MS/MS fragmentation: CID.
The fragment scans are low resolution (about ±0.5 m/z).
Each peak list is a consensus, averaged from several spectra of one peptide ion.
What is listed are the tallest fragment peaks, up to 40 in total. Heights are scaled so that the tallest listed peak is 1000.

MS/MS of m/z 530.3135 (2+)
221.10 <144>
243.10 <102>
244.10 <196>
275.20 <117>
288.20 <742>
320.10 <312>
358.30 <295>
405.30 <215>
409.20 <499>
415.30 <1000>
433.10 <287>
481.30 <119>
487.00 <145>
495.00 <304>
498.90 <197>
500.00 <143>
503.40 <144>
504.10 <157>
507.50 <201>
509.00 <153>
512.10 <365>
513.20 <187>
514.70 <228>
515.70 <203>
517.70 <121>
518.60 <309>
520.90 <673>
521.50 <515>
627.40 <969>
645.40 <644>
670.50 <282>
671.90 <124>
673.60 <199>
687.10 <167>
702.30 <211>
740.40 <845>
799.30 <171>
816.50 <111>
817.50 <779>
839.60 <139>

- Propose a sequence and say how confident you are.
  YGVIVLGNPK
How sure: 99%
Close rivals: nothing close

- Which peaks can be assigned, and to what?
  y4 at 415.30, y6 at 627.40, y7 at 740.40, precursor-H2O++ at 520.90, b6 at 645.40, b3 at 320.10, y3 at 358.30, b4 at 433.10, a4 at 405.30, b7 at 702.30, y2 at 244.10, b8-NH3 at 799.30, b2 at 221.10, y8 at 839.60, b8 at 816.50

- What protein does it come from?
  ATP-dependent helicase upf1 (upf1, Q09820), residues 796 to 805.

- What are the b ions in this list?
  b2, b3, b4, b6, b7 and b8.

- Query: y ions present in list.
  y2, y3, y4, y6, y7 and y8.